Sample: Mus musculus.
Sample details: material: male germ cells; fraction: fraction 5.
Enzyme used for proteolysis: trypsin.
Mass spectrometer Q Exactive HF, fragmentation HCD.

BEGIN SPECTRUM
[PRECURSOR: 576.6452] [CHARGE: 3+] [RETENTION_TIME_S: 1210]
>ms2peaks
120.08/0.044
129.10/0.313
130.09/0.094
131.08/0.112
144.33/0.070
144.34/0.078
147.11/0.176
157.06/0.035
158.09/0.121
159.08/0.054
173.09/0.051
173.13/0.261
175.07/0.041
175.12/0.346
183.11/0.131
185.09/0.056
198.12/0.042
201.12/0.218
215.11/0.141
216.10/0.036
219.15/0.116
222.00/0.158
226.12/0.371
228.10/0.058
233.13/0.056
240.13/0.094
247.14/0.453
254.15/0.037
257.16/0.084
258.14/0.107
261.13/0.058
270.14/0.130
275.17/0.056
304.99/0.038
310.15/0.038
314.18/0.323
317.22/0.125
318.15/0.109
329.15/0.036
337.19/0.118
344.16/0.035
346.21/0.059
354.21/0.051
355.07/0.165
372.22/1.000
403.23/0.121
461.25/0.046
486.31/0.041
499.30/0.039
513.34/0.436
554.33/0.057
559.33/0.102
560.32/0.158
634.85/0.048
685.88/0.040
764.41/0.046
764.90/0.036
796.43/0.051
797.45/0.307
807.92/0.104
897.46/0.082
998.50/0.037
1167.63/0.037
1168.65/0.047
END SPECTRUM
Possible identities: {"ISSATTGGQKPNTLPQK": "99%"}
Mods: none | Molecular formula: C73H126N22O26 | Theoretical neutral mass: 1726.9214 Da | Precursor mass error: -4.4 ppm | Cleavages seen: 8 of 16 | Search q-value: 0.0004 | Observed mass: 1726.914 Da | Order taken from the database: S3-T5, G7-K10, P11-L14
Marked peaks:
y3 372.22
internal GQK 314.18
y1-H2O 129.10
y7 797.45
a2 173.13
b2 201.12
y1 147.11
b2-H2O 183.11
b3-H2O 270.14
y2-NH3 258.14
y16++ 807.92
y1-NH3 130.09
y2-H2O 257.16
y2 275.17
y3-H2O 354.21
y12++ 634.85
y15++ 764.41
y11 1167.63
internal TGG 216.10
internal TGGQ 344.16